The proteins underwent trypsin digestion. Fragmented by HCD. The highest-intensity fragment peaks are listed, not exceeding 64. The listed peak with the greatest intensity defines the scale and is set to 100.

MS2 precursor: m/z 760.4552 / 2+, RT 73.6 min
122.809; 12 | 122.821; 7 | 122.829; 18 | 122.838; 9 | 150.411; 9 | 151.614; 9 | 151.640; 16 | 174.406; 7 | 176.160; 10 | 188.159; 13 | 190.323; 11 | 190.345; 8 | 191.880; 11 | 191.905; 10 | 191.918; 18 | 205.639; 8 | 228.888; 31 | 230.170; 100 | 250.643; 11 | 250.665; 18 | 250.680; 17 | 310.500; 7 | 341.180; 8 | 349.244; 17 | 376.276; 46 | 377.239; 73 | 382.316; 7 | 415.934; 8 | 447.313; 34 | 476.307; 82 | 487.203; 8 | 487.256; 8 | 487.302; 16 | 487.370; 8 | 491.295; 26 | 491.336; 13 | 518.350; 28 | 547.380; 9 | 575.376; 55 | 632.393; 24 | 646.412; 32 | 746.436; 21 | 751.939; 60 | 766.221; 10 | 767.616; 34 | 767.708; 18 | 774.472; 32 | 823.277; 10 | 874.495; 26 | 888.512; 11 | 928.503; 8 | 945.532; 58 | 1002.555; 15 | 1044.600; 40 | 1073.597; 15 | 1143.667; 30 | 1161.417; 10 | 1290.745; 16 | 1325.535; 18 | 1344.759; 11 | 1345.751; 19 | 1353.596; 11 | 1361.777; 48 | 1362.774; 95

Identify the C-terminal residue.
Lysine, i.e. K.

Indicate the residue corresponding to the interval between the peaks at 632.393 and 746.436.
Delta = 114.043; match: asparagine (N) (residue mass 114.043).

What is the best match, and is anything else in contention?
  [TMT6plex]-FVVAQNNAAK[TMT6plex]	0.99

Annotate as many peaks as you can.
376.276: y1
447.313: y2
518.350: y3
632.393: y4
746.436: y5
874.495: y6
945.532: y7
1044.600: y8
1143.667: y9
377.239: b1
476.307: b2
575.376: b3
646.412: b4
774.472: b5
888.512: b6
1002.555: b7
1073.597: b8
928.503: y7-NH3
349.244: a1
547.380: a3
751.939: p-NH3(2+)
230.170: intact tag